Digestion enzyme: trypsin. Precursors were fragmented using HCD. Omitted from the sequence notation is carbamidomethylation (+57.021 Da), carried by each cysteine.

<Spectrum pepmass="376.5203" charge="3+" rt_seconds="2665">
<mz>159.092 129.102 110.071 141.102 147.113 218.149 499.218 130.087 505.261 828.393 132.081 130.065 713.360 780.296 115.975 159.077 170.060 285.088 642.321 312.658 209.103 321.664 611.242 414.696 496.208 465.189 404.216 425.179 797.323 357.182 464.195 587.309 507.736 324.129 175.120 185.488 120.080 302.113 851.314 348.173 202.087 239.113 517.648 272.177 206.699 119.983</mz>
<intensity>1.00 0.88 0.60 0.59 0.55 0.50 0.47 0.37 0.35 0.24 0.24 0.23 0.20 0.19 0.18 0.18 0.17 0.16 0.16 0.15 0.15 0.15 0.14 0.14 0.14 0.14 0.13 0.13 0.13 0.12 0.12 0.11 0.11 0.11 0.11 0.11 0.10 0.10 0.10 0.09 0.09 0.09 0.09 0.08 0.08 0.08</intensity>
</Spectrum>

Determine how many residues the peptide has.
The peptide is 10 residues long.

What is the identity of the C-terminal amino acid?
Lysine (K).

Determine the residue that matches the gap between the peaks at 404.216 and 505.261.
A difference of 101.045 is observed; it matches threonine (T), residue mass 101.048.

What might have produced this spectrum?
1. IWDAHTGEAK, probability 99%

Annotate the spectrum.
159.092 is imm W, 129.102 is y1-H2O, 110.071 is imm H, 147.113 is y1, 218.149 is y2, 499.218 is y9-NH3²⁺, 130.087 is y1-NH3, 505.261 is y5, 713.360 is y7, 159.077 is internal-TG, 642.321 is y6, 312.658 is y6-H2O²⁺, 209.103 is internal-AH, 321.664 is y6²⁺, 414.696 is y8²⁺, 404.216 is y4, 425.179 is internal-DAHT, 357.182 is y7²⁺, 507.736 is y9²⁺, 324.129 is internal-DAH, 302.113 is internal-WD, 348.173 is y7-H2O²⁺, 239.113 is internal-HT, 272.177 is a2

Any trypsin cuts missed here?
There are none.